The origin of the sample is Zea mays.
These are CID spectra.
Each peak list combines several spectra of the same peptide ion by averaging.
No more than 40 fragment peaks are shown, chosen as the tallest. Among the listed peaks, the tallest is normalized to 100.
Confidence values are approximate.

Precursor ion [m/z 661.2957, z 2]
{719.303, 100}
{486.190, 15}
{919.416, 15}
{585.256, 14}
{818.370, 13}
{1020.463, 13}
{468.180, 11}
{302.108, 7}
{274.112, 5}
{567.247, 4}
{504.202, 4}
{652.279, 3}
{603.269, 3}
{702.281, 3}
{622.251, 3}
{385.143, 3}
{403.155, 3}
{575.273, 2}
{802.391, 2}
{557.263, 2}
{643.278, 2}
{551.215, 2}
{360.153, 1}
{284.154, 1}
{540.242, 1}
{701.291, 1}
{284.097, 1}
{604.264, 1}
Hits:
- DWTTVPASC[Carbamidomethyl]ER	confident, 99%
Intensity explained: 90% | Backbone bonds with an ion: 6 of 10 | Stretches of unproven order: D1-W2, S8-R11
Interpreted peaks:
{719.303, 100} (y6)
{486.190, 15} (b4-H2O)
{919.416, 15} (y8)
{585.256, 14} (b5-H2O)
{818.370, 13} (y7)
{1020.463, 13} (y9)
{468.180, 11} (unknown)
{302.108, 7} (b2)
{274.112, 5} (a2)
{567.247, 4} (unknown)
{504.202, 4} (b4)
{652.279, 3} (prec-H2O++)
{603.269, 3} (b5)
{702.281, 3} (y6-NH3)
{622.251, 3} (y5)
{385.143, 3} (b3-H2O)
{403.155, 3} (b3)
{575.273, 2} (a5)
{802.391, 2} (unknown)
{557.263, 2} (unknown)
{643.278, 2} (unknown)
{551.215, 2} (y4)
{360.153, 1} (y6++)
{284.154, 1} (unknown)
{540.242, 1} (unknown)
{701.291, 1} (y6-H2O)
{284.097, 1} (b2-H2O)
{604.264, 1} (b5 M+1)